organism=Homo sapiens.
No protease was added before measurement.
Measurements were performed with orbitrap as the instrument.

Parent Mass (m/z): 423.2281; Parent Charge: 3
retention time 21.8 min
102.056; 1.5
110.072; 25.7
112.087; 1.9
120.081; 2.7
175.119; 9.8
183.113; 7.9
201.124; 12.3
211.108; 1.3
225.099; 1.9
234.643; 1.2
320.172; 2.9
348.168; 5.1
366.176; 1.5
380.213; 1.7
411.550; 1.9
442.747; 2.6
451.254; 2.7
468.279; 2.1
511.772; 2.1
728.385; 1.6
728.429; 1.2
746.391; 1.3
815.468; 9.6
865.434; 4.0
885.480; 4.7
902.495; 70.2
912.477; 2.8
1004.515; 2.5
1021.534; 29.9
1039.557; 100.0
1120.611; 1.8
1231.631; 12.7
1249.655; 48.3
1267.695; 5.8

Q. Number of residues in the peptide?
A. 10 amino acid residues.

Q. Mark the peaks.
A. y1 (175.119), y3 (468.279), y3(2+) (234.643), y5 (728.429), y6 (815.468), y7 (902.495), y8 (1039.557), y9(3+) (380.213), b3 (366.176), y3-17 (451.254), y7-17 (885.480), y7-18(2+) (442.747), y8-18 (1021.534), y8-17(2+) (511.772), y9-18 (1120.611), b2-18 (211.108), b3-18 (348.168), a1 (102.056), a2 (201.124), internal HS (225.099), imm H (110.072), imm R-17 (112.087), imm F (120.081)

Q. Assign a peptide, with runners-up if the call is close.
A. EVHSSFIHRR
Reliability: 99%
Other contenders: none found